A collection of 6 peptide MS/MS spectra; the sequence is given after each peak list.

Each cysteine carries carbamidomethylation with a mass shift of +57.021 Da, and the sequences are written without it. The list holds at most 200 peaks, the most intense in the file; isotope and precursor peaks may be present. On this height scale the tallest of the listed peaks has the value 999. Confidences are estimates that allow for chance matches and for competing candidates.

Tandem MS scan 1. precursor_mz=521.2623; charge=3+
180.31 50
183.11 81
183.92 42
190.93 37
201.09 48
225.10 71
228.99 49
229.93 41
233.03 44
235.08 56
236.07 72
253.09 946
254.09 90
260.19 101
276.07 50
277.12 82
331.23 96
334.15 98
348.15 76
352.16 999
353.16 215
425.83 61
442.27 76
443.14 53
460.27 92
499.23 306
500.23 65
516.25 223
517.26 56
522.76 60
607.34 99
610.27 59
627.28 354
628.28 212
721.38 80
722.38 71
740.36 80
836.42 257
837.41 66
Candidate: DHVFQVN(+0.98)NFEALK
Chance of being right: 90%
Other candidates: DHVFQVNN(+0.98)FEALK, probability 10%
Chemical formula: C71H104N18O22 | Organism: Homo sapiens | Observed mass: 1560.765 Da | Residues the ladder does not order: D1-H2, V6-N7, L12-K13
Fragment annotation for the first candidate: 201.09 = internal-EA, 225.10 = a2, 235.08 = b2-H2O, 253.09 = b2, 254.09 = b2+i, 260.19 = y2, 277.12 = internal-FE, 331.23 = y3, 334.15 = b3-H2O, 348.15 = internal-FEA, 352.16 = b3, 353.16 = b3+i, 442.27 = y4-H2O, 460.27 = y4, 499.23 = b4, 500.23 = b4+i, 607.34 = y5, 627.28 = b5, 628.28 = b5+i, 721.38 = y6, 722.38 = y6+i

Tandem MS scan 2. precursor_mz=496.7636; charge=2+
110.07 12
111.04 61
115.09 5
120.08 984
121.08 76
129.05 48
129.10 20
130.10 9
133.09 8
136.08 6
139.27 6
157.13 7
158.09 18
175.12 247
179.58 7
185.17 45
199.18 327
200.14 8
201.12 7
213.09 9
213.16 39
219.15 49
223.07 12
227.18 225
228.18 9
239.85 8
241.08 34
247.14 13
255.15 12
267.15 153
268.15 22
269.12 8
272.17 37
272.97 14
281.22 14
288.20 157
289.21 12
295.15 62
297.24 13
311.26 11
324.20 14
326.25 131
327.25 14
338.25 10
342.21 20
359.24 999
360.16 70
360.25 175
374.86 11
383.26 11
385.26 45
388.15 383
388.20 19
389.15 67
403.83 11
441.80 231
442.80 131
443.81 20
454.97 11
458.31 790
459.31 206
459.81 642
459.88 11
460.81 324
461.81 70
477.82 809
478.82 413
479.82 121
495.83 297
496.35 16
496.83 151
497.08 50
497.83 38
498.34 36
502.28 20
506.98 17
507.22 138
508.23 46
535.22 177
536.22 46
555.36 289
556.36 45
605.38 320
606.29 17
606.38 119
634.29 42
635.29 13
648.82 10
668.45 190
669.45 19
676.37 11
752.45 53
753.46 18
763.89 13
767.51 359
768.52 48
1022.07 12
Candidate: (-17.03)-QEFFVALR
Chance of being right: 99%
Chemical formula: C48H69N11O12 | Organism: Homo sapiens | Observed mass: 991.513 Da | Residues the ladder does not order: Q1-E2
Fragment annotation: 120.08 = immonium F, 121.08 = immonium F+i, 158.09 = y1-NH3, 175.12 = y1, 213.09 = a2, 219.15 = internal-FV-CO, 223.07 = b2-H2O, 241.08 = b2, 247.14 = internal-FV, 267.15 = internal-FF-CO, 268.15 = internal-FF-CO+i, 288.20 = y2, 289.21 = y2+i, 295.15 = internal-FF, 342.21 = y3-NH3, 359.24 = y3, 360.16 = a3, 360.25 = y3+i, 388.15 = b3, 389.15 = b3+i, 458.31 = y4, 459.31 = y4+i, 507.22 = a4, 508.23 = a4+i, 535.22 = b4, 536.22 = b4+i, 605.38 = y5, 606.29 = a5, 606.38 = y5+i, 634.29 = b5, 635.29 = b5+i, 752.45 = y6, 753.46 = y6+i

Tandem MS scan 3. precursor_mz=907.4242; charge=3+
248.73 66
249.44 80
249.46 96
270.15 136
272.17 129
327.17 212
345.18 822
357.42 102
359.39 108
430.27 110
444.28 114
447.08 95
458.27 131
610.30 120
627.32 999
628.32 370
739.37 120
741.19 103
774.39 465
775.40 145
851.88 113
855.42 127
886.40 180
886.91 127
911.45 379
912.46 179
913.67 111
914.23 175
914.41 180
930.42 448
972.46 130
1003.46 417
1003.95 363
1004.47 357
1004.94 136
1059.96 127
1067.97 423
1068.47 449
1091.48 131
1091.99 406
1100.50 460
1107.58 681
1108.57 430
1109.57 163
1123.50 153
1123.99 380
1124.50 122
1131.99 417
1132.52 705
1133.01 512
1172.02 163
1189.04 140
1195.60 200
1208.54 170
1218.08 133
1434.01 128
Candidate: SSLGIQEFSACM(+15.99)QASPVHFPNGSPR
Chance of being right: 90%
Chemical formula: C116H178N34O38S2 | Organism: Homo sapiens | Observed mass: 2719.251 Da | Residues the ladder does not order: S1-G4, F8-S9, A10-S15, P16-V17, P20-S23, P24-R25
Fragment annotation: 270.15 = b3-H2O, 272.17 = y2, 327.17 = b4-H2O, 345.18 = b4, 430.27 = a5, 458.27 = b5, 610.30 = y6-NH3, 627.32 = y6, 628.32 = y6+i, 774.39 = y7, 886.40 = y16²⁺, 886.91 = y16²⁺+i, 911.45 = y8, 912.46 = y8+i, 1003.46 = y18²⁺, 1003.95 = y18²⁺+i, 1067.97 = y19²⁺, 1068.47 = y19²⁺+i, 1107.58 = y10, 1108.57 = y10+i, 1109.57 = y10+2i, 1123.50 = y20-NH3²⁺, 1208.54 = y22-NH3²⁺

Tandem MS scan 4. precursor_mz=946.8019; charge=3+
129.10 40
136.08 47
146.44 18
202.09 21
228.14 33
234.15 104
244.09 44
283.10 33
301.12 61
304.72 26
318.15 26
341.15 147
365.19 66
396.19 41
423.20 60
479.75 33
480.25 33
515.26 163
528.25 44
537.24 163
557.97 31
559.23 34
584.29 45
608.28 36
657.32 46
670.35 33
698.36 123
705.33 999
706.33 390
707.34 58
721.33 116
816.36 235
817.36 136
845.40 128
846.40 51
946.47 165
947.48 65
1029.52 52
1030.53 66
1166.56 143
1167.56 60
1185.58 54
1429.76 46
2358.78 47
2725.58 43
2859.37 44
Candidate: NRQEGLM(+15.99)IASSLLNEGYLQPAGDMSK
Chance of being right: 90%
Chemical formula: C119H196N34O42S2 | Organism: Homo sapiens | Observed mass: 2837.384 Da | Residues the ladder does not order: N1-E4, G5-L6, S10-L13, N14-E15, G16-Q19, G22-D23, S25-K26
Fragment annotation: 129.10 = y1-H2O, 136.08 = immonium Y, 228.14 = internal-LN, 234.15 = y2, 244.09 = internal-NE, 283.10 = internal-NEG-H2O, 301.12 = internal-NEG, 318.15 = internal-GLM(+15.99), 341.15 = internal-PAGD, 365.19 = y3, 423.20 = b7²⁺, 479.75 = b8²⁺, 480.25 = b8²⁺+i, 515.26 = b9²⁺, 528.25 = b4, 537.24 = y5, 608.28 = y6, 698.36 = b6, 705.33 = y7, 706.33 = y7+i, 707.34 = y7+2i, 816.36 = y8-NH3, 817.36 = y8-NH3+i, 845.40 = b7, 846.40 = b7+i, 1029.52 = b9, 1030.53 = b9+i, 1166.56 = y11, 1167.56 = y11+i, 1185.58 = b11-H2O, 1429.76 = b13

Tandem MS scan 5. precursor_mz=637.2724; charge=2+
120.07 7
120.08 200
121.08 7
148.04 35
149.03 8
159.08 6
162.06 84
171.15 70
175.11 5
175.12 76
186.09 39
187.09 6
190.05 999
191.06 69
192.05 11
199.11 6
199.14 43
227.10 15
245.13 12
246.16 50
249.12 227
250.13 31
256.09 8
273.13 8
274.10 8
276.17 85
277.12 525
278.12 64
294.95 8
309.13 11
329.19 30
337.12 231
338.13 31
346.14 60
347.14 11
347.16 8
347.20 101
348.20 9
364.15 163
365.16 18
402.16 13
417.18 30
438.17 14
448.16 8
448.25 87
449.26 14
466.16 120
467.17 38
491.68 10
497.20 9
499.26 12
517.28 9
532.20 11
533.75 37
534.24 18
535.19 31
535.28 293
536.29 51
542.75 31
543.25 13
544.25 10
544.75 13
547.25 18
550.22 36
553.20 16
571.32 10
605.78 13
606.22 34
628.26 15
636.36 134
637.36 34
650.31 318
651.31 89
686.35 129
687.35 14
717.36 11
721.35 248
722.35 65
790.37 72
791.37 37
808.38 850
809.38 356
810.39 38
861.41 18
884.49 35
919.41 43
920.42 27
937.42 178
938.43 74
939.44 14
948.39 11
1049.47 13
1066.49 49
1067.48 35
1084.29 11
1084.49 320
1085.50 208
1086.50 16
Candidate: (+42.01)-M(+15.99)FESADSTATR
Chance of being right: 99%
Chemical formula: C51H80N14O22S | Organism: Homo sapiens | Observed mass: 1272.530 Da | Residues the ladder does not order: none
Fragment annotation: 120.08 = immonium F, 121.08 = immonium F+i, 159.08 = internal-SA, 162.06 = a1, 175.12 = y1, 190.05 = b1, 191.06 = b1+i, 249.12 = internal-FE-CO, 250.13 = internal-FE-CO+i, 256.09 = internal-SAD-H2O, 274.10 = internal-SAD, 276.17 = y2, 277.12 = internal-FE, 278.12 = internal-FE+i, 309.13 = a2, 329.19 = y3-H2O, 337.12 = b2, 338.13 = b2+i, 346.14 = internal-FES-H2O, 347.14 = internal-FES-H2O+i, 347.20 = y3, 348.20 = y3+i, 364.15 = internal-FES, 365.16 = internal-FES+i, 402.16 = b3-CH4SO, 438.17 = a3, 448.16 = b3-H2O, 448.25 = y4, 449.26 = y4+i, 466.16 = b3, 467.17 = b3+i, 517.28 = y5-H2O, 533.75 = y10-H2O²⁺, 534.24 = y10-NH3²⁺, 535.19 = b4-H2O, 535.28 = y5, 536.29 = y5+i, 542.75 = y10²⁺, 543.25 = y10²⁺+i, 553.20 = b4, 606.22 = b5-H2O, 628.26 = precursor-H2O²⁺, 650.31 = y6, 651.31 = y6+i, 721.35 = y7, 722.35 = y7+i, 790.37 = y8-H2O, 791.37 = y8-H2O+i, 808.38 = y8, 809.38 = y8+i, 810.39 = y8+2i, 919.41 = y9-H2O, 920.42 = y9-H2O+i, 937.42 = y9, 938.43 = y9+i, 939.44 = y9+2i, 1066.49 = y10-H2O, 1084.49 = y10, 1085.50 = y10+i, 1086.50 = y10+2i

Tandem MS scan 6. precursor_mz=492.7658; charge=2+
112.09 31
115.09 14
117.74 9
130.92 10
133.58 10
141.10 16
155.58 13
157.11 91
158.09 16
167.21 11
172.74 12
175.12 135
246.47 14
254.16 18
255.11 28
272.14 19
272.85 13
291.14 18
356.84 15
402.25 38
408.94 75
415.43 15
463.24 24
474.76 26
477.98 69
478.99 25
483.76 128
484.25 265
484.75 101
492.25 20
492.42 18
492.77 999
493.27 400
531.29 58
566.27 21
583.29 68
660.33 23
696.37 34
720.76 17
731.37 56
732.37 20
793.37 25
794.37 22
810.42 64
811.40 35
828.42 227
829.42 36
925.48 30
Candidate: RPAEELNR
Chance of being right: 99%
Chemical formula: C40H69N15O14 | Organism: Homo sapiens | Observed mass: 983.517 Da | Residues the ladder does not order: none
Fragment annotation: 112.09 = immonium R-NH3, 157.11 = y1-H2O, 158.09 = y1-NH3, 175.12 = y1, 254.16 = b2, 272.14 = y2-NH3, 402.25 = y3, 483.76 = precursor-H2O²⁺, 484.25 = precursor-NH3²⁺, 484.75 = precursor-NH3²⁺+i, 492.77 = precursor²⁺, 493.27 = precursor²⁺+i, 531.29 = y4, 583.29 = b5, 660.33 = y5, 696.37 = b6, 731.37 = y6, 732.37 = y6+i, 810.42 = b7, 811.40 = y7-NH3, 828.42 = y7, 829.42 = y7+i

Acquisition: The sample was prepared from Homo sapiens. The proteins underwent trypsin digestion. Fragmentation was done with HCD.